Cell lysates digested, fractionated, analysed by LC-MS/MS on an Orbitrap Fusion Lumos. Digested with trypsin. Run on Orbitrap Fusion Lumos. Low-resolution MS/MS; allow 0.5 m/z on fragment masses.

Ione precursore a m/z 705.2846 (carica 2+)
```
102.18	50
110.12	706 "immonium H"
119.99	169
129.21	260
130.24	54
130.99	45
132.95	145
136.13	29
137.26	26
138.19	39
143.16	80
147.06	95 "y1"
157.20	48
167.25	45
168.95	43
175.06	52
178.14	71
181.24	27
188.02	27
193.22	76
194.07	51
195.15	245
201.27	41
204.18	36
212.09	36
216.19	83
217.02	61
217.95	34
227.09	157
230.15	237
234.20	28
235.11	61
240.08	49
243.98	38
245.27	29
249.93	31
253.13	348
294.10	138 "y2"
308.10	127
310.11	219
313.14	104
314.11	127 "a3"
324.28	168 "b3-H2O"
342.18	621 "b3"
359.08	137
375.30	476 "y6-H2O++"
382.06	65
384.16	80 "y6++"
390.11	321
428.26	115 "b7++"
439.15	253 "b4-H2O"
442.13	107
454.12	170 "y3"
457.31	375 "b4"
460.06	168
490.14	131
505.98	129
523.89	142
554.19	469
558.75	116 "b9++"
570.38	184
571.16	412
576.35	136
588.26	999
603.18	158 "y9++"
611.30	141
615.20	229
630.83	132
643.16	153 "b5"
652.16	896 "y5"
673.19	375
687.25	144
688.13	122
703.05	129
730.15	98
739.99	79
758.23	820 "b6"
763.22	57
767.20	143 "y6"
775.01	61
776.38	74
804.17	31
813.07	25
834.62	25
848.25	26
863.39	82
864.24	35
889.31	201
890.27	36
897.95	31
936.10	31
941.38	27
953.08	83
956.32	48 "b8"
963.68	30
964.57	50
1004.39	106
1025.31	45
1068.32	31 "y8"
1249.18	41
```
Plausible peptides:
1. FGHDWDPTC(cam)M(ox)K [very strong, 99%]
Chemical formula: C61H84N16O19S2; Mass error: +0.5 ppm; Matched intensity: 38%; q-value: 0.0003